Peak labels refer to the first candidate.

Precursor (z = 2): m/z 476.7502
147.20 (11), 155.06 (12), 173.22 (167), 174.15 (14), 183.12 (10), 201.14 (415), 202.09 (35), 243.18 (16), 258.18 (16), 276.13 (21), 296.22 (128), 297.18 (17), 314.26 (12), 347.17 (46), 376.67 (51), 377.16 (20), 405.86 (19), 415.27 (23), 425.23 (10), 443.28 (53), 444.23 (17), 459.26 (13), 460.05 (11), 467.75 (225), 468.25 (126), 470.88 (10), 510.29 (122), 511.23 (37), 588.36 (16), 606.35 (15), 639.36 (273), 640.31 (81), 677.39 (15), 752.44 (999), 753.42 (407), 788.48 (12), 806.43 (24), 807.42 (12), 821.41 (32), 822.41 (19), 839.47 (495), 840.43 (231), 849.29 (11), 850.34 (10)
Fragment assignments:
173.22 a2
201.14 b2
276.13 y2
296.22 b3-18
347.17 y3
376.67 y6^2
415.27 a4
443.28 b4
444.23 b4 M+1
467.75 precursor-18^2
510.29 y4
511.23 y4 M+1
606.35 b5
639.36 y5
640.31 y5 M+1
677.39 b6
752.44 y6
753.42 y6 M+1
806.43 b7
807.42 b7 M+1
821.41 y7-18
839.47 y7
840.43 y7 M+1
Suggested sequence: ISLEYAEK
Est. probability: 99%
Chemical formula: C43H69N9O15 | Theoretical neutral mass: 951.4913 Da | Precursor error: -5.7 ppm | Matched intensity: 90% | Backbone bonds with an ion: 7 of 7 | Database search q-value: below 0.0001 | Precursor neutral mass: 951.486 Da | Order taken from the database: none

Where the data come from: In terms of species, the sample is from Prymnesium parvum. Recorded for this sample: strain: 12B1; material: lyophilized cell pellet; extract: tryptic peptides (urea/SDS lysate). The protease here was trypsin. Instrument: Orbitrap Fusion (fragmentation by CID). Fragment m/z values are accurate only to about 0.5.